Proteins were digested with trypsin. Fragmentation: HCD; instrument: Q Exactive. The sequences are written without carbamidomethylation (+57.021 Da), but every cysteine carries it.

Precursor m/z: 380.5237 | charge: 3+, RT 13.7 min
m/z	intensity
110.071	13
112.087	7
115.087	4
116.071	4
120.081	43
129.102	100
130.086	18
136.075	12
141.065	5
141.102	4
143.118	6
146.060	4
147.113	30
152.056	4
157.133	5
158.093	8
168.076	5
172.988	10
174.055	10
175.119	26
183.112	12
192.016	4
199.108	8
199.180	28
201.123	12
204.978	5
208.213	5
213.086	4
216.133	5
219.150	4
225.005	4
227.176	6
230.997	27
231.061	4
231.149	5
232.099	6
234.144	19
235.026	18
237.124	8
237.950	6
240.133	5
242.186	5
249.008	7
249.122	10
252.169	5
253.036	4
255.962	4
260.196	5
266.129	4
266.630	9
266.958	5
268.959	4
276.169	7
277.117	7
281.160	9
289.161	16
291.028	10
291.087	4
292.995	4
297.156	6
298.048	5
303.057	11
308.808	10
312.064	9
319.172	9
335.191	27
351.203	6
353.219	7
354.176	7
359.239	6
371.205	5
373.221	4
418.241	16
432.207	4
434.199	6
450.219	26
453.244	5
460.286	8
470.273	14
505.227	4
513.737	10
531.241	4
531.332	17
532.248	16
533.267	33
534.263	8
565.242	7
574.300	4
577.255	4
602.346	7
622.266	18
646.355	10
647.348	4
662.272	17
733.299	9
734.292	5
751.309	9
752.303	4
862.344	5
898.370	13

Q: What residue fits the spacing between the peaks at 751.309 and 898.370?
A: For a gap of 147.061, the match is phenylalanine (F), with residue mass 147.068.

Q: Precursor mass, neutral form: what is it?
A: 1138.549 Da, i.e. (m/z − 1.00728) × 3.

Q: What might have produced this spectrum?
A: IKFEGN[Deamidated]DTSK
Certainty: 99%
Other possibilities: none close

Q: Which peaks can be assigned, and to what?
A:
129.102	y1-H2O
120.081	F immonium
147.113	y1
335.191	y3
450.219	y4
234.144	y2
130.086	y1-NH3
622.266	y6
898.370	y8
513.737	y9++
733.299	y7-H2O
751.309	y7
565.242	y5
216.133	y2-H2O
242.186	b2
432.207	y4-H2O
505.227	y9-NH3++

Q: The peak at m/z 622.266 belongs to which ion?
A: The peak at m/z 622.266 is the ion y6, which here means the last 6 residues (GNDTSK), charge 1+.

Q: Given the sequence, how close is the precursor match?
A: The error is -1.2 ppm, given a calculated m/z of 380.5241.

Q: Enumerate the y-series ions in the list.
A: y1, y2, y3, y4, y5, y6, y7, y8 and y9.

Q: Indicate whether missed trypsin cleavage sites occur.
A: 1 missed: after K2.